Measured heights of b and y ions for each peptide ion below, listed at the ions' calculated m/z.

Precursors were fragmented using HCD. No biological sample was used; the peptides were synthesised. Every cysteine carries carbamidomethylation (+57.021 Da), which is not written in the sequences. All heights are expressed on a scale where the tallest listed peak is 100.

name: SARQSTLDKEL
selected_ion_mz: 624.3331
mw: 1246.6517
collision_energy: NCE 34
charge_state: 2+
msms:
  - mz: 132.102
    intensity: 4
    annotation: "y1"
  - mz: 159.076
    intensity: 3
    annotation: "b2"
  - mz: 261.145
    intensity: 3
    annotation: "y2"
  - mz: 315.178
    intensity: 9
    annotation: "b3"
  - mz: 316.162
    intensity: 1
    annotation: "b6(2+)"
  - mz: 389.239
    intensity: 16
    annotation: "y3"
  - mz: 430.217
    intensity: 4
    annotation: "b8(2+)"
  - mz: 443.236
    intensity: 5
    annotation: "b4"
  - mz: 494.265
    intensity: 6
    annotation: "b9(2+)"
  - mz: 504.266
    intensity: 6
    annotation: "y4"
  - mz: 530.268
    intensity: 7
    annotation: "b5"
  - mz: 545.299
    intensity: 7
    annotation: "y9(2+)"
  - mz: 558.786
    intensity: 100
    annotation: "b10(2+)"
  - mz: 631.316
    intensity: 21
    annotation: "b6"
  - mz: 744.400
    intensity: 42
    annotation: "b7"
  - mz: 859.427
    intensity: 99
    annotation: "b8"
  - mz: 987.522
    intensity: 21
    annotation: "b9"

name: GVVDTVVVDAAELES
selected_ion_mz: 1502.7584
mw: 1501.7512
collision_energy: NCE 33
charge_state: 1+
msms:
  - mz: 157.097
    intensity: 11
    annotation: "b2"
  - mz: 256.166
    intensity: 32
    annotation: "b3"
  - mz: 371.193
    intensity: 48
    annotation: "b4"
  - mz: 472.240
    intensity: 84
    annotation: "b5"
  - mz: 571.309
    intensity: 100
    annotation: "b6"
  - mz: 670.377
    intensity: 62
    annotation: "b7"
  - mz: 769.445
    intensity: 17
    annotation: "b8"
  - mz: 884.472
    intensity: 9
    annotation: "b9"
  - mz: 955.509
    intensity: 11
    annotation: "b10"

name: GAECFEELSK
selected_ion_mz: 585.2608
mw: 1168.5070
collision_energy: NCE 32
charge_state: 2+
msms:
  - mz: 129.066
    intensity: 77
    annotation: "b2"
  - mz: 147.113
    intensity: 19
    annotation: "y1"
  - mz: 234.145
    intensity: 54
    annotation: "y2"
  - mz: 258.108
    intensity: 19
    annotation: "b3"
  - mz: 347.229
    intensity: 33
    annotation: "y3"
  - mz: 376.695
    intensity: 5
    annotation: "y6(2+)"
  - mz: 418.139
    intensity: 6
    annotation: "b4"
  - mz: 456.710
    intensity: 22
    annotation: "y7(2+)"
  - mz: 476.271
    intensity: 39
    annotation: "y4"
  - mz: 521.232
    intensity: 2
    annotation: "y8(2+)"
  - mz: 556.750
    intensity: 1
    annotation: "y9(2+)"
  - mz: 565.208
    intensity: 2
    annotation: "b5"
  - mz: 605.314
    intensity: 57
    annotation: "y5"
  - mz: 752.383
    intensity: 100
    annotation: "y6"
  - mz: 823.293
    intensity: 1
    annotation: "b7"
  - mz: 912.413
    intensity: 84
    annotation: "y7"
  - mz: 1041.456
    intensity: 32
    annotation: "y8"

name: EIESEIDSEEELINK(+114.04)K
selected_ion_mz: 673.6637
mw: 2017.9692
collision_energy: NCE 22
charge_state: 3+
msms:
  - mz: 147.113
    intensity: 4
    annotation: "y1"
  - mz: 243.134
    intensity: 17
    annotation: "b2"
  - mz: 308.692
    intensity: 2
    annotation: "y4(2+)"
  - mz: 365.235
    intensity: 3
    annotation: "y5(2+)"
  - mz: 372.177
    intensity: 5
    annotation: "b3"
  - mz: 389.251
    intensity: 4
    annotation: "y2"
  - mz: 429.756
    intensity: 1
    annotation: "y6(2+)"
  - mz: 459.209
    intensity: 2
    annotation: "b4"
  - mz: 494.277
    intensity: 2
    annotation: "y7(2+)"
  - mz: 503.294
    intensity: 28
    annotation: "y3"
  - mz: 558.798
    intensity: 3
    annotation: "y8(2+)"
  - mz: 588.251
    intensity: 3
    annotation: "b5"
  - mz: 602.314
    intensity: 9
    annotation: "y9(2+)"
  - mz: 616.378
    intensity: 25
    annotation: "y4"
  - mz: 659.828
    intensity: 49
    annotation: "y10(2+)"
  - mz: 701.335
    intensity: 3
    annotation: "b6"
  - mz: 716.370
    intensity: 71
    annotation: "y11(2+)"
  - mz: 729.462
    intensity: 13
    annotation: "y5"
  - mz: 780.891
    intensity: 33
    annotation: "y12(2+)"
  - mz: 816.362
    intensity: 6
    annotation: "b7"
  - mz: 824.407
    intensity: 100
    annotation: "y13(2+)"
  - mz: 858.504
    intensity: 8
    annotation: "y6"
  - mz: 888.929
    intensity: 77
    annotation: "y14(2+)"
  - mz: 903.394
    intensity: 1
    annotation: "b8"
  - mz: 987.547
    intensity: 6
    annotation: "y7"
  - mz: 1032.437
    intensity: 3
    annotation: "b9"
  - mz: 1116.589
    intensity: 3
    annotation: "y8"
  - mz: 1161.479
    intensity: 2
    annotation: "b10"
  - mz: 1203.622
    intensity: 4
    annotation: "y9"
  - mz: 1290.522
    intensity: 4
    annotation: "b11"
  - mz: 1318.649
    intensity: 4
    annotation: "y10"
  - mz: 1431.733
    intensity: 1
    annotation: "y11"

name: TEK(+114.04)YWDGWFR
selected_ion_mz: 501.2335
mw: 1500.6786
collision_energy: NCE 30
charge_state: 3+
msms:
  - mz: 175.119
    intensity: 14
    annotation: "y1"
  - mz: 231.098
    intensity: 24
    annotation: "b2"
  - mz: 254.637
    intensity: 2
    annotation: "y3(2+)"
  - mz: 283.148
    intensity: 2
    annotation: "y4(2+)"
  - mz: 322.187
    intensity: 46
    annotation: "y2"
  - mz: 411.693
    intensity: 3
    annotation: "b5(2+)"
  - mz: 469.206
    intensity: 2
    annotation: "b6(2+)"
  - mz: 473.235
    intensity: 14
    annotation: "b3"
  - mz: 508.267
    intensity: 21
    annotation: "y3"
  - mz: 565.288
    intensity: 100
    annotation: "y4"
  - mz: 636.299
    intensity: 22
    annotation: "b4"
  - mz: 664.291
    intensity: 2
    annotation: "b9(2+)"
  - mz: 680.315
    intensity: 86
    annotation: "y5"
  - mz: 822.378
    intensity: 3
    annotation: "b5"
  - mz: 866.394
    intensity: 26
    annotation: "y6"
  - mz: 1029.458
    intensity: 10
    annotation: "y7"

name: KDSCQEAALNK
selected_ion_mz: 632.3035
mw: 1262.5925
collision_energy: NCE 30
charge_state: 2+
msms:
  - mz: 147.113
    intensity: 49
    annotation: "y1"
  - mz: 244.129
    intensity: 57
    annotation: "b2"
  - mz: 261.156
    intensity: 86
    annotation: "y2"
  - mz: 374.240
    intensity: 32
    annotation: "y3"
  - mz: 410.169
    intensity: 6
    annotation: "b7(2+)"
  - mz: 445.277
    intensity: 22
    annotation: "y4"
  - mz: 516.314
    intensity: 22
    annotation: "y5"
  - mz: 645.357
    intensity: 11
    annotation: "y6"
  - mz: 748.293
    intensity: 30
    annotation: "b6"
  - mz: 773.415
    intensity: 21
    annotation: "y7"
  - mz: 819.330
    intensity: 35
    annotation: "b7"
  - mz: 890.367
    intensity: 76
    annotation: "b8"
  - mz: 933.446
    intensity: 25
    annotation: "y8"
  - mz: 1003.451
    intensity: 100
    annotation: "b9"
  - mz: 1020.478
    intensity: 44
    annotation: "y9"
  - mz: 1117.494
    intensity: 35
    annotation: "b10"
  - mz: 1135.505
    intensity: 84
    annotation: "y10"

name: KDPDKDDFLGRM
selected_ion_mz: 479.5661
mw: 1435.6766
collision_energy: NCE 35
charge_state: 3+
msms:
  - mz: 150.058
    intensity: 4
    annotation: "y1"
  - mz: 238.636
    intensity: 3
    annotation: "y4(2+)"
  - mz: 244.129
    intensity: 42
    annotation: "b2"
  - mz: 306.159
    intensity: 4
    annotation: "y2"
  - mz: 312.170
    intensity: 1
    annotation: "y5(2+)"
  - mz: 341.182
    intensity: 18
    annotation: "b3"
  - mz: 350.169
    intensity: 7
    annotation: "b6(2+)"
  - mz: 363.181
    intensity: 93
    annotation: "y3"
  - mz: 407.682
    intensity: 10
    annotation: "b7(2+)"
  - mz: 456.209
    intensity: 32
    annotation: "b4"
  - mz: 476.265
    intensity: 90
    annotation: "y4"
  - mz: 481.217
    intensity: 3
    annotation: "b8(2+)"
  - mz: 491.245
    intensity: 31
    annotation: "y8(2+)"
  - mz: 548.758
    intensity: 20
    annotation: "y9(2+)"
  - mz: 584.304
    intensity: 3
    annotation: "b5"
  - mz: 597.285
    intensity: 100
    annotation: "y10(2+)"
  - mz: 623.333
    intensity: 73
    annotation: "y5"
  - mz: 654.798
    intensity: 18
    annotation: "y11(2+)"
  - mz: 699.331
    intensity: 3
    annotation: "b6"
  - mz: 738.360
    intensity: 44
    annotation: "y6"
  - mz: 814.358
    intensity: 3
    annotation: "b7"
  - mz: 853.387
    intensity: 56
    annotation: "y7"
  - mz: 981.482
    intensity: 15
    annotation: "y8"
  - mz: 1096.509
    intensity: 15
    annotation: "y9"

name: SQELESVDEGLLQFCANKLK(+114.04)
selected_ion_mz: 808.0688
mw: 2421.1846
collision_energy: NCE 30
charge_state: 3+
msms:
  - mz: 216.098
    intensity: 100
    annotation: "b2"
  - mz: 261.156
    intensity: 47
    annotation: "y1"
  - mz: 345.140
    intensity: 66
    annotation: "b3"
  - mz: 374.240
    intensity: 27
    annotation: "y2"
  - mz: 424.226
    intensity: 5
    annotation: "y6(2+)"
  - mz: 458.225
    intensity: 15
    annotation: "b4"
  - mz: 497.761
    intensity: 4
    annotation: "y7(2+)"
  - mz: 502.335
    intensity: 17
    annotation: "y3"
  - mz: 587.267
    intensity: 10
    annotation: "b5"
  - mz: 616.378
    intensity: 23
    annotation: "y4"
  - mz: 674.299
    intensity: 4
    annotation: "b6"
  - mz: 687.415
    intensity: 25
    annotation: "y5"
  - mz: 767.906
    intensity: 4
    annotation: "y12(2+)"
  - mz: 773.368
    intensity: 6
    annotation: "b7"
  - mz: 825.419
    intensity: 19
    annotation: "y13(2+)"
  - mz: 847.445
    intensity: 46
    annotation: "y6"
  - mz: 874.954
    intensity: 8
    annotation: "y14(2+)"
  - mz: 918.470
    intensity: 21
    annotation: "y15(2+)"
  - mz: 982.991
    intensity: 19
    annotation: "y16(2+)"
  - mz: 994.514
    intensity: 53
    annotation: "y7"
  - mz: 1039.533
    intensity: 16
    annotation: "y17(2+)"
  - mz: 1104.054
    intensity: 18
    annotation: "y18(2+)"
  - mz: 1122.572
    intensity: 35
    annotation: "y8"
  - mz: 1187.543
    intensity: 6
    annotation: "b11"
  - mz: 1235.656
    intensity: 22
    annotation: "y9"
  - mz: 1405.762
    intensity: 7
    annotation: "y11"
  - mz: 1649.832
    intensity: 6
    annotation: "y13"